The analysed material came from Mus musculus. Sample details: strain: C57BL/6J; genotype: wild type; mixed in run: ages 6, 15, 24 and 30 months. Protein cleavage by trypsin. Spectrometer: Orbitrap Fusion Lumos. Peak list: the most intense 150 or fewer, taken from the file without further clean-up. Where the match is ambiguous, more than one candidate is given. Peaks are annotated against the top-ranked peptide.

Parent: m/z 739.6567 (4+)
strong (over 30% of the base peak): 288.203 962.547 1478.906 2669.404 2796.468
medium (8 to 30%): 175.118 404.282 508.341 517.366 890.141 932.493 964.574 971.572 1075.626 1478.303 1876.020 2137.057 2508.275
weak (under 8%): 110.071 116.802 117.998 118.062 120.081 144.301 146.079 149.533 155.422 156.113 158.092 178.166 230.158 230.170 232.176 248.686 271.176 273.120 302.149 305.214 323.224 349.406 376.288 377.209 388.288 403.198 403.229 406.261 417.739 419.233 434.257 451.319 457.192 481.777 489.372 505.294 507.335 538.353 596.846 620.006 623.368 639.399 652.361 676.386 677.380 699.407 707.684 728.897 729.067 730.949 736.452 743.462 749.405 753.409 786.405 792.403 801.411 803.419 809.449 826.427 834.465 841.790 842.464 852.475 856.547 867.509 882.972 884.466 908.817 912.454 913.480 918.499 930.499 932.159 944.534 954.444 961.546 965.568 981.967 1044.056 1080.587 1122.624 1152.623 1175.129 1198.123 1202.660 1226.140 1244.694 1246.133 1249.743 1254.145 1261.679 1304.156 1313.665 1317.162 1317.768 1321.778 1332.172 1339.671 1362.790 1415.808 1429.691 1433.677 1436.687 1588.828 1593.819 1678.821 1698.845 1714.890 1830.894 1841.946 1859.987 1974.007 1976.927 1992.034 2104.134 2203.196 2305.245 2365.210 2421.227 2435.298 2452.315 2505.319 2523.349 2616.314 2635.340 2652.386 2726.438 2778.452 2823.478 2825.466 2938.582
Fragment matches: 175.118 y1 | 288.203 y2 | 403.229 y3 | 964.574 y5 | 596.846 y7++ | 1362.790 y9 | 1876.020 y13 | 2104.134 y15 | 2203.196 y16 | 1152.623 y17++ | 1261.679 y19++ | 434.257 b1 | 505.294 b2 | 652.361 b3 | 753.409 b4 | 852.475 b5 | 1080.587 b7 | 1593.819 b11 | 1992.034 b15 | 890.141 b18+++ | 158.092 y1-NH3 | 271.176 y2-NH3 | 1044.056 y15-NH3++ | 2505.319 y19-NH3 | 834.465 b5-H2O | 1859.987 b14-NH3 | 930.499 b14-NH3++ | 1974.007 b15-H2O | 406.261 a1 | 1478.303 parent++ | 677.380 int. DK[TMTpro]E | 792.403 int. DK[TMTpro]ED | 120.081 imm(F) | 305.214 whole tag
Best hit: [TMTpro]-EAFTVIDQNRDGIIDK[TMTpro]EDLR
Confidence in the match: 99%
Modifications: a TMTpro tag on the N-terminus and a TMTpro tag on K16
Molecular formula: C116[13C]14H213N31[15N]4O42
Calculated monoisotopic mass: 2954.5958 Da
Explained intensity: 28%
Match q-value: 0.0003